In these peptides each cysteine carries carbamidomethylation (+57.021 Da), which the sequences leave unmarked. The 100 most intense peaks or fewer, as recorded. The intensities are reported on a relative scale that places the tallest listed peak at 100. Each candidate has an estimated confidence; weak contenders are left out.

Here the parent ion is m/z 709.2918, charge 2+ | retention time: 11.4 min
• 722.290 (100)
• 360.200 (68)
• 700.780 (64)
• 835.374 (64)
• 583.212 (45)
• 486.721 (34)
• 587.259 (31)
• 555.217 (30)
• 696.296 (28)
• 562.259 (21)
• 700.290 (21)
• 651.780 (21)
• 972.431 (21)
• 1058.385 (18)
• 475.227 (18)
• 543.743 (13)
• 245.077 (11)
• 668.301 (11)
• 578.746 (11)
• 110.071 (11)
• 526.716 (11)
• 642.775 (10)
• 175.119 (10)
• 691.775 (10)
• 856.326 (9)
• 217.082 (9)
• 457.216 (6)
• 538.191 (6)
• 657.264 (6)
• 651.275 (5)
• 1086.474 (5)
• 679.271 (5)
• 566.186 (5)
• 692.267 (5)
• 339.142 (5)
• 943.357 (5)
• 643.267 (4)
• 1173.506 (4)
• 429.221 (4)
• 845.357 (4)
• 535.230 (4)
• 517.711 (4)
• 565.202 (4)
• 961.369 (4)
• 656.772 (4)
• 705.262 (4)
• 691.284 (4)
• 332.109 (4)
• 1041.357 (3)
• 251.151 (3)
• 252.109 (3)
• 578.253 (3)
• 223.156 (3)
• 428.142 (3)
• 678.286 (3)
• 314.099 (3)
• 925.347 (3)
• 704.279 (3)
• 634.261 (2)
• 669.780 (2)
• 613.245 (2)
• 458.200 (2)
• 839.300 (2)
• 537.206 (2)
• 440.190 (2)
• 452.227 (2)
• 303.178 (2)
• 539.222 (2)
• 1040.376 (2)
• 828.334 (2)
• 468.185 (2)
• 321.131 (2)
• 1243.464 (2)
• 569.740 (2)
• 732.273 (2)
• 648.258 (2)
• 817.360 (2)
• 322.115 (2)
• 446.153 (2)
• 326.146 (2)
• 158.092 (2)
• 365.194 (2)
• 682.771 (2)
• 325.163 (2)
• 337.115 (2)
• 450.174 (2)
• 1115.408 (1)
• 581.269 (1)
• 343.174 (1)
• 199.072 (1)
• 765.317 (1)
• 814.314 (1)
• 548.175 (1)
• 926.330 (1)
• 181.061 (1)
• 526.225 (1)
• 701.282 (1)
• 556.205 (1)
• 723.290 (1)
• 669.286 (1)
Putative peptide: DESNHICSN[+0.9840]GQR
How sure: very strong
Next best: none
Modified residues: deamidation on N9
Molecular formula: C53H84N20O24S
Calculated mass: 1416.5688 Da
Order not fixed by the main ion series: none
Marked peaks:
m/z 110.071: imm H
m/z 158.092: y1-17
m/z 175.119: y1
m/z 217.082: a2
m/z 223.156: HI-28 internal
m/z 245.077: b2
m/z 251.151: HI internal
m/z 252.109: NH internal
m/z 303.178: y2
m/z 314.099: b3-18
m/z 321.131: SNH-18 internal
m/z 332.109: b3
m/z 339.142: SNH internal
m/z 343.174: y3-17
m/z 360.200: y3
m/z 365.194: NHI internal
m/z 428.142: b4-18
m/z 446.153: b4
m/z 452.227: SNHI internal
m/z 457.216: y4-18
m/z 458.200: y4-17
m/z 468.185: ESNH internal
m/z 475.227: y4
m/z 486.721: y8^2
m/z 535.230: y9-17^2
m/z 543.743: y9^2
m/z 555.217: a5
m/z 562.259: y5
m/z 565.202: b5-18
m/z 566.186: b5-17
m/z 578.253: y10-18^2
m/z 578.746: y10-17^2
m/z 583.212: b5
m/z 587.259: y10^2
m/z 642.775: y11-18^2
m/z 643.267: y11-17^2
m/z 651.780: y11^2
m/z 668.301: a6
m/z 678.286: b6-18
m/z 679.271: b6-17
m/z 696.296: b6
m/z 700.290: prec-18^2
m/z 700.780: prec-17^2
m/z 701.282: prec-17^2 isotope
m/z 704.279: y6-18
m/z 705.262: y6-17
m/z 722.290: y6
m/z 723.290: y6 isotope
m/z 817.360: y7-18
m/z 828.334: a7
m/z 835.374: y7
m/z 839.300: b7-17
m/z 856.326: b7
m/z 925.347: b8-18
m/z 926.330: b8-17
m/z 943.357: b8
m/z 972.431: y8
m/z 1040.376: b9-18
m/z 1041.357: b9-17
m/z 1058.385: b9
m/z 1086.474: y9
m/z 1115.408: b10
m/z 1173.506: y10
m/z 1243.464: b11

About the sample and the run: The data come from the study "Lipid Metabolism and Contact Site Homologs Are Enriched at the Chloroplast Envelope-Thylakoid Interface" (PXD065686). organism=Lathyrus oleraceus. Conditions of this sample: material: chloroplast membrane fraction; extract: sucrose gradient membrane fraction, in-gel tryptic digest. Proteins were cut into peptides with trypsin. The mass spectrometer was Orbitrap Eclipse.